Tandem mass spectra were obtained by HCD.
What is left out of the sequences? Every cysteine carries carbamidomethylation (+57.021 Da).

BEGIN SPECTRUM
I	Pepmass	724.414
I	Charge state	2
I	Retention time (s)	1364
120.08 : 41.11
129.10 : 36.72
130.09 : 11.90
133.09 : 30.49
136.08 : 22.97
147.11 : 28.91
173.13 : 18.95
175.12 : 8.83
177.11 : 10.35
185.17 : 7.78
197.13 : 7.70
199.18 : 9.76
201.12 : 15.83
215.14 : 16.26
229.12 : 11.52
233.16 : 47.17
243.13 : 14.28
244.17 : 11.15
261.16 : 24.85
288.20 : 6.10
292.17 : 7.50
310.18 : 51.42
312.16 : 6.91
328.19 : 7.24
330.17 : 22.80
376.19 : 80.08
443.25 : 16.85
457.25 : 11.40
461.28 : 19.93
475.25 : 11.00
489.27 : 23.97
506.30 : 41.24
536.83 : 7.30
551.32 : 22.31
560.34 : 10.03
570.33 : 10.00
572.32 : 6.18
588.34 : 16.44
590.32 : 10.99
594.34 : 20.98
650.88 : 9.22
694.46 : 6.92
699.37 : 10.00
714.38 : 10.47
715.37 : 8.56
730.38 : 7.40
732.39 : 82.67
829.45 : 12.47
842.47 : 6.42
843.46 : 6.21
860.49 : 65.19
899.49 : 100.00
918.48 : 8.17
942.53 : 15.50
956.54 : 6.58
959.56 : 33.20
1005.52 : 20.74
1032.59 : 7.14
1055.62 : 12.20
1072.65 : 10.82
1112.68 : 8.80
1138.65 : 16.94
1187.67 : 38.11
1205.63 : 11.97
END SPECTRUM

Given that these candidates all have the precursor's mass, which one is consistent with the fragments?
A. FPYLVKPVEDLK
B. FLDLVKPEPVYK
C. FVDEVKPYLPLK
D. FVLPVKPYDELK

FLDLVKPEPVYK, candidate B. The number of matched b and y ions is 2 for A, 17 for B, 2 for C and 2 for D.

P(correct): 0.99
Fragment assignments:
ion	m/z
F immonium	120.08
y1-H2O	129.10
y1-NH3	130.09
Y immonium	136.08
y1	147.11
int(PV)	197.13
int(LD-CO)	201.12
int(LD)	229.12
a2	233.16
b2	261.16
y2-H2O	292.17
y2	310.18
int(DLV)	328.19
b3	376.19
a4	461.28
b4	489.27
y4	506.30
y9(2+)	536.83
a5	560.34
b5-H2O	570.33
b5	588.34
y10(2+)	594.34
y11(2+)	650.88
y6-H2O	714.38
y6-NH3	715.37
y6	732.39
y7-H2O	842.47
y7-NH3	843.46
y7	860.49
b8	942.53
y8	959.56
y9-NH3	1055.62
y9	1072.65
b10	1138.65
y10	1187.67